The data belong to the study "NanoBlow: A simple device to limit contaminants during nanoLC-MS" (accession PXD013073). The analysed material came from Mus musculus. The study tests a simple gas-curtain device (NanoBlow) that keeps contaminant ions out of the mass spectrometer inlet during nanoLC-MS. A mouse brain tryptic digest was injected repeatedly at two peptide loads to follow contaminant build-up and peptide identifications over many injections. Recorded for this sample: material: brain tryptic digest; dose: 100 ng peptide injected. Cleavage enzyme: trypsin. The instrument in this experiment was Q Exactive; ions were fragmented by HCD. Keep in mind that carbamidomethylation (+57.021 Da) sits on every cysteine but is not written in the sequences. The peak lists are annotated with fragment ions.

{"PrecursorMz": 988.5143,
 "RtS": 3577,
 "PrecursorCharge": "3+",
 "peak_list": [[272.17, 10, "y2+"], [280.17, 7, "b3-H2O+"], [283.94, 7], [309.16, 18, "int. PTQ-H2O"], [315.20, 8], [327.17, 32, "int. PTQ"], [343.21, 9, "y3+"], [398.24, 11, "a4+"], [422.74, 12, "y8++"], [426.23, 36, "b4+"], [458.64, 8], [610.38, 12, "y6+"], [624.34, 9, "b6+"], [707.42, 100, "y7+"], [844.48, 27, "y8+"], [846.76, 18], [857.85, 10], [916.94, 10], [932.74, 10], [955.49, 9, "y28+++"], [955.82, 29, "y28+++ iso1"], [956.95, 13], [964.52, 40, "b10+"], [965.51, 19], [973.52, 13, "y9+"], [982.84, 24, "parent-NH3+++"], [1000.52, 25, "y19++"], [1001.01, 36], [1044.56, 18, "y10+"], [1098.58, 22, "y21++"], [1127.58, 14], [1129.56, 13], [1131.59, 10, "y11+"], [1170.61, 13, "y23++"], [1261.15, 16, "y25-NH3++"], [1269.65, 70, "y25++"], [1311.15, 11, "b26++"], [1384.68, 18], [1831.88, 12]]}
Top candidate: VPTQPTSGPVPTTQIQEASAEHPPAVAPR [90%]
Modifications: none; Chemical formula: C129H207N37O43; Theoretical neutral mass: 2962.5148 Da; Bonds covered: 13 of 28; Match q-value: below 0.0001; From protein: NADH dehydrogenase (Ubiquinone) flavoprotein 3 (Ndufv3, Q91WP8); Location: 298-326; Observed mass: 2962.521 Da; Order not fixed by the main ion series: P2-Q4, P5-T6, S7-G8, P9-V10, P11-A18, P24-V26, P28-R29